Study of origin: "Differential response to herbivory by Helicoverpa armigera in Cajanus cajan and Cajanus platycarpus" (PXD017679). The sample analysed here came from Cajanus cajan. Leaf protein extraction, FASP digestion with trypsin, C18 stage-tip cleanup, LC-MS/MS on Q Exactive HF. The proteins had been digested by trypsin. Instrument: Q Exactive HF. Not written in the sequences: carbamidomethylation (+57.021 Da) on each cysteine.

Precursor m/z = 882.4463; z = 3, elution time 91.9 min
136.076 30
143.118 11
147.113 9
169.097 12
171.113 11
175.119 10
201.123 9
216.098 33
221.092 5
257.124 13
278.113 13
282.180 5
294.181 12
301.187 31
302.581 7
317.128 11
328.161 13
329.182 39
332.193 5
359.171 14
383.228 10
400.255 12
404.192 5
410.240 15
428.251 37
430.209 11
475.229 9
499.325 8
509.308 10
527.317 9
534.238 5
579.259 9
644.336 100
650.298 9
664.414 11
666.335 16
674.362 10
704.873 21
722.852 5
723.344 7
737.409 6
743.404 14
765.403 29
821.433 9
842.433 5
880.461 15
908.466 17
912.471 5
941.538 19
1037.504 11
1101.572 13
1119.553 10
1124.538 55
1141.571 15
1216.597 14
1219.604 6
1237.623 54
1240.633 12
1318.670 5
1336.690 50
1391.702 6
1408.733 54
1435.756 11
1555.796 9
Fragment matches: 147.113 is y1+ +K, 332.193 is y3+ +NA, 644.336 is y6+ +PSQ, 743.404 is y7+ +V, 880.461 is y8+ +H, 1141.571 is y10+ +NF, 1240.633 is y11+ +V, 1408.733 is y13+ +PA, 704.873 is y13++, 1555.796 is y14+ +F, 842.433 is y16++ +GA, 171.113 is b2+ +AV, 579.259 is b6+, 650.298 is b7+ +A, 201.123 is y2-NH3+, 1124.538 is y10-NH3+, 1391.702 is y13-NH3+, 1119.553 is y23-NH3++, 430.209 is b5-H2O+, 1219.604 is b14-H2O+, 143.118 is a2+, 169.097 is internal PA, 221.092 is internal YG, 257.124 is internal AGAG, 278.113 is internal YGG, 317.128 is internal GGMA, 666.335 is internal PAVNFH, 136.076 is imm(Y)
Assignment: AVYGGMAIAGAGAFPAVNFHVPSQNAK [0.99]
Chemical formula: C120H181N33O33S
Mass error: -1.9 ppm
Explained intensity: 47%
Bonds covered: 13 of 26
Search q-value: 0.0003
Organism: Cajanus cajan
Stretches of unproven order: A1-V2, Y3-M6, I8-A11, G12-A13, P15-A16, N18-F19, P22-Q24, N25-A26
Likely also present: TGGLVVLSESFGHSVFK, charge 2, m/z 882.47; its peaks: 216.098 is b3+, 294.181 is y2+, 329.182 is b4+, 428.251 is b5+, 527.317 is b6+, 674.362 is y6+, 821.433 is y7+, 908.466 is y8+, 1037.504 is y9+, 1237.623 is y11+, 1336.690 is y12+, 1435.756 is y13+